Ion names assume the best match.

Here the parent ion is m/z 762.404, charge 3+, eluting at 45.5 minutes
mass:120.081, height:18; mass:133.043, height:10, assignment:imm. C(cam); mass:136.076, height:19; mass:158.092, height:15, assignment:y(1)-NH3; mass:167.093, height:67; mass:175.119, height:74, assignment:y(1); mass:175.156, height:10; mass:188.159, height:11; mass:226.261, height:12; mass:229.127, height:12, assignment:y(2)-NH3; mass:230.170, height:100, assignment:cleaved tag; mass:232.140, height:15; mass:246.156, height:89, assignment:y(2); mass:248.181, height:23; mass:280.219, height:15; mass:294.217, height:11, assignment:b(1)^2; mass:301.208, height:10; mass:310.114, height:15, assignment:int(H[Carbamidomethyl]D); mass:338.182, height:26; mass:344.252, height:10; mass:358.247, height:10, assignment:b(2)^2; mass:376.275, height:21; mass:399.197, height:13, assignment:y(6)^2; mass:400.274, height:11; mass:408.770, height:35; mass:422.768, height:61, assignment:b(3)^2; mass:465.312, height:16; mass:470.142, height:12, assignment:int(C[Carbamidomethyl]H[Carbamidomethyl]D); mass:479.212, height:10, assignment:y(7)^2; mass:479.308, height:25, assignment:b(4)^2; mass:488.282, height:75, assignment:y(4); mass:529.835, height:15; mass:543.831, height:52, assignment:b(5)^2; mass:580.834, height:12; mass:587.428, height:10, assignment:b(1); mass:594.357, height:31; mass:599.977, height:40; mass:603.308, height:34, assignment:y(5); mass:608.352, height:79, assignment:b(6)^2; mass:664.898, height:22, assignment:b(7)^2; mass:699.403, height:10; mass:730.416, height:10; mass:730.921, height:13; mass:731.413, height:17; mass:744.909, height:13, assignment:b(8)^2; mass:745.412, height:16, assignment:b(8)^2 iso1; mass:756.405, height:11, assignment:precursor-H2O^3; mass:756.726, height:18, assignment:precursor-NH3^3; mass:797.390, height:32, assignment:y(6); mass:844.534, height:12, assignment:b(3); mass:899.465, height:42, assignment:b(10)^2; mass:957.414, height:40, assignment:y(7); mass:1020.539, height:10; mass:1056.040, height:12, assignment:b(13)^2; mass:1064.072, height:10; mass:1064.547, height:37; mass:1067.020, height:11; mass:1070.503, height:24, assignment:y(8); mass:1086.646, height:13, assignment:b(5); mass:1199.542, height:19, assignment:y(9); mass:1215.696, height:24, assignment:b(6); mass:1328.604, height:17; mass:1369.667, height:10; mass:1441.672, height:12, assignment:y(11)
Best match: [TMT6plex]-K[TMT6plex]QELEEIC[Carbamidomethyl]H[Carbamidomethyl]DLEAR (0.90)
Modifications: a TMT 6/10/11-plex tag on the N-terminus, a TMT 6/10/11-plex tag on K1, carbamidomethylation on C8 and carbamidomethylation on H9; Source protein: Myosin-9 (MYH9, P35579); Residues: 910-923; Residues the ladder does not order: L11-E12

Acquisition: The material is from Homo sapiens. Sample details: strain: SaOS-2; material: osteosarcoma cells; tmt mix: MST4 overexpression and empty vector control, three replicates each. Proteolysis was carried out with trypsin. Mass spectrometer: Orbitrap Fusion. Fragmentation method: HCD.